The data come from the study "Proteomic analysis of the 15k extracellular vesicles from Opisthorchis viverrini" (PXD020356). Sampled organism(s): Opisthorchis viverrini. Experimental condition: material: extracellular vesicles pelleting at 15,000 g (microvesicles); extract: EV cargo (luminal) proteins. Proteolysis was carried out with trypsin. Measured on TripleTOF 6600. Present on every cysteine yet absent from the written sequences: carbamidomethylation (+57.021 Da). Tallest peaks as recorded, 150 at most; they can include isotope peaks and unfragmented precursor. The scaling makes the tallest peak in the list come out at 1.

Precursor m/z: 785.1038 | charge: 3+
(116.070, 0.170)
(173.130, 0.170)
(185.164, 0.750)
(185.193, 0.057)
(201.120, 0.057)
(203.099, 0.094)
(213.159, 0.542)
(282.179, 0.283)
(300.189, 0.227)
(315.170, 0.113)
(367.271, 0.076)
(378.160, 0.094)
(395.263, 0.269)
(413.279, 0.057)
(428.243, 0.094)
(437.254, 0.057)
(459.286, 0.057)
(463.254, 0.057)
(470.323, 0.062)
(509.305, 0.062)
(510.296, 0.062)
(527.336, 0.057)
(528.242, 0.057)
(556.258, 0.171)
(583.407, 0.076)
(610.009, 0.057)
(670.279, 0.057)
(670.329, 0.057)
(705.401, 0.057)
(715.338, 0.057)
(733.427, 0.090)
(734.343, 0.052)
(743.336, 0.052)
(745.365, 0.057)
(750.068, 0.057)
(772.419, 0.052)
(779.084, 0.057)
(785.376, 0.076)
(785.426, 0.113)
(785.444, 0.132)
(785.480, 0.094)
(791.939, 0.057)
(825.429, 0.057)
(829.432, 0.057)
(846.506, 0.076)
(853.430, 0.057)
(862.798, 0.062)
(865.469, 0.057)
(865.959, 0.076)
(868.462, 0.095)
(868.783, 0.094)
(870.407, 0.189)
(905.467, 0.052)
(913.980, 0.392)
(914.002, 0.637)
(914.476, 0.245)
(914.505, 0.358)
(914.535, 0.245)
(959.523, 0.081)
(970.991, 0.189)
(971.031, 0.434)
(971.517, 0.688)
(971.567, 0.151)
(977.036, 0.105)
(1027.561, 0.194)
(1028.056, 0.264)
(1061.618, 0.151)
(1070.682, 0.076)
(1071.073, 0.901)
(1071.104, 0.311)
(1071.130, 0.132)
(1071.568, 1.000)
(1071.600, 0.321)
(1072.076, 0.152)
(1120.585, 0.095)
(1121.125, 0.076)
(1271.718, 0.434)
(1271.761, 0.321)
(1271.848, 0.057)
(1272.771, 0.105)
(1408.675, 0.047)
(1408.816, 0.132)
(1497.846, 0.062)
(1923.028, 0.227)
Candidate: LVSINPFSSHPLNTLFQLGLR
Probability: 0.99
Modifications: none | Chemical formula: C109H173N29O29 | Monoisotopic mass: 2352.2954 Da | Precursor error: -2.5 ppm | Matched intensity: 52% | Bonds covered: 11 of 20 | Residues whose order the peaks leave open: L1-V2, P11-L12, N13-T14, F16-R21
Assigned peaks:
  185.16 a2
  213.16 b2
  282.18 b3-H2O
  300.19 b3
  395.26 b4-H2O
  413.28 b4
  509.31 b5-H2O
  510.30 b5-NH3
  733.43 y6
  791.94 y14 2+
  846.51 y7
  865.47 y15 2+
  905.47 y16-NH3 2+
  914.00 y16 2+
  914.51 y16 2+ M+1
  971.03 y17 2+
  1027.56 y18 2+
  1028.06 y18 2+ M+1
  1061.62 y9
  1071.07 y19 2+
  1071.57 y19 2+ M+1
  1072.08 y19 2+ M+2
  1271.76 y11
  1272.77 y11 M+1
  1408.82 y12
  1923.03 y17-H2O